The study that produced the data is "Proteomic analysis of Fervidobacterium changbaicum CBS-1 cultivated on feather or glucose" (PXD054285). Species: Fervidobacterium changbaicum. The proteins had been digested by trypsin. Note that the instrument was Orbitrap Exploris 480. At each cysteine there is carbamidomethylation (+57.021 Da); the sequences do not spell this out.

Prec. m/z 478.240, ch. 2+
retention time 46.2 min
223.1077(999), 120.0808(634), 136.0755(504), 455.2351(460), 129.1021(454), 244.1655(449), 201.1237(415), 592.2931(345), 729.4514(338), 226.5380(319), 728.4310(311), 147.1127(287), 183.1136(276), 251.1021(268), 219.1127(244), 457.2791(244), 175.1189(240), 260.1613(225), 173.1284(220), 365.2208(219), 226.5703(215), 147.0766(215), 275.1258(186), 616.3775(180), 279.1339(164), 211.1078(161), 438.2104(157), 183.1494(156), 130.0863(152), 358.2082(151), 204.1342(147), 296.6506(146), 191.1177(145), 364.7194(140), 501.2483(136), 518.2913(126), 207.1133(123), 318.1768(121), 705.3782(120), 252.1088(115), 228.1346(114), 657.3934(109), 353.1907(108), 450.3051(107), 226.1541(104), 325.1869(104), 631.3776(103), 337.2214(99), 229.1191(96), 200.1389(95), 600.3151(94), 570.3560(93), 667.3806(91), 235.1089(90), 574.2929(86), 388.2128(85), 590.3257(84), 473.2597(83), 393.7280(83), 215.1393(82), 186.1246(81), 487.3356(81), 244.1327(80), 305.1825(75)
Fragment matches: 129.1021 [y1-H2O], 130.0863 [y1-NH3], 136.0755 [immonium Y], 147.1127 [y1], 186.1246 [y2-H2O], 204.1342 [y2], 223.1077 [a2], 251.1021 [b2], 296.6506 [y5^2+], 318.1768 [y3], 353.1907 [y6^2+], 438.2104 [y4-NH3], 455.2351 [y4], 501.2483 [b4], 592.2931 [y5], 705.3782 [y6]
Interpretation: SYIHHNGK
Estimated probability: 0.99
Formula: C42H62N14O12 | Matched intensity: 35% | Bonds covered: 6 of 7 | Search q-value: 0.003 | From protein: Elongation factor Ts (tsf, A0AAE5XDG2) | Protein's organism: Fervidobacterium changbaicum | Neutral mass: 954.465 Da | Residues the ladder does not order: S1-Y2